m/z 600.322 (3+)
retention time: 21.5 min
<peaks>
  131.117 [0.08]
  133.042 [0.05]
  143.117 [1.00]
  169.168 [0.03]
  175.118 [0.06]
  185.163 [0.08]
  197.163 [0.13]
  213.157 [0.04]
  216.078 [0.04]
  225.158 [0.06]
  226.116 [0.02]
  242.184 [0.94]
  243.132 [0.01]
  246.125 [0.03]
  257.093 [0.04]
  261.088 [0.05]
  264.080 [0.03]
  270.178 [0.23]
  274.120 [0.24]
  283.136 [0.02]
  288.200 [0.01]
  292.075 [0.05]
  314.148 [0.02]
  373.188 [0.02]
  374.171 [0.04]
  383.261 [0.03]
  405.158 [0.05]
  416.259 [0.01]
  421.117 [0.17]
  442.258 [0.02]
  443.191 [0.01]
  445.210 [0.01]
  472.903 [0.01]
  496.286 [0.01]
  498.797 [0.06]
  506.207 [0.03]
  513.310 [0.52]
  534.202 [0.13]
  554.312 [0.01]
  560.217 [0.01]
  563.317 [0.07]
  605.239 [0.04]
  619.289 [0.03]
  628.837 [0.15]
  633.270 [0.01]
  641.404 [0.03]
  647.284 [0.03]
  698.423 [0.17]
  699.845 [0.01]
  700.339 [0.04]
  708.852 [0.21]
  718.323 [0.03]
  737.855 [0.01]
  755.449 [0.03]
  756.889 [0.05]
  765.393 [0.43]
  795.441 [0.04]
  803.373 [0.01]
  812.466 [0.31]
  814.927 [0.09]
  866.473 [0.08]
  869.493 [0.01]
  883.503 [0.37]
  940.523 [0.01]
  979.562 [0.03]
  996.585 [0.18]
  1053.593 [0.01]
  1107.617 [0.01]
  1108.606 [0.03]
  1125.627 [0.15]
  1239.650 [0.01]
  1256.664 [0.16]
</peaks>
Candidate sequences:
- [Carbamidomethyl]-LVLC[Carbamidomethyl]MELANGKPQIR 85%
- anything else 15%
Mods: carbamidomethylation on the N-terminus and carbamidomethylation on C4
Calculated mass: 1797.9593 Da
Bond coverage: 14 of 14
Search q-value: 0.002
From protein: ADAMTS-like protein 2 (Adamtsl2, Q7TSK7)
Organism: Mus musculus
Observed mass: 1797.944 Da
Order taken from the database: none
Explained peaks: imm. C(cam) 133.042, a1 143.117, y1 175.118, internal VL-CO 185.163, internal VL 213.157, internal PQ 226.116, a2 242.184, internal EL 243.132, internal LC[Carbamidomethyl]-CO 246.125, internal ME 261.088, internal C[Carbamidomethyl]M-CO 264.080, b2 270.178, internal LC[Carbamidomethyl] 274.120, y2 288.200, internal C[Carbamidomethyl]M 292.075, internal VLC[Carbamidomethyl] 373.188, internal MEL 374.171, b3 383.261, internal LC[Carbamidomethyl]M 405.158, y3 416.259, internal C[Carbamidomethyl]ME 421.117, y8++ 442.258, internal MELA 445.210, y12+++ 472.903, y4-NH3 496.286, y9++ 498.797, y4 513.310, internal LC[Carbamidomethyl]ME 534.202, y10-H2O++ 554.312, y10++ 563.317, y11++ 628.837, y5 641.404, y6 698.423, y12-H2O++ 699.845, y12-NH3++ 700.339, y12++ 708.852, y13++ 765.393, y7-NH3 795.441, b6 803.373, y7 812.466, y14++ 814.927, y8-NH3 866.473, y8 883.503, y9-NH3 979.562, y9 996.585, y10-H2O 1107.617, y10-NH3 1108.606, y10 1125.627, y11-NH3 1239.650, y11 1256.664

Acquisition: Sample: Mus musculus. Recorded for this sample: strain: HEK293T (expression host); material: purified recombinant ADAMTSL2-Myc-6xHis protein. The peptides come from proteins digested with trypsin. The spectra come from Q Exactive, and fragmentation was by HCD.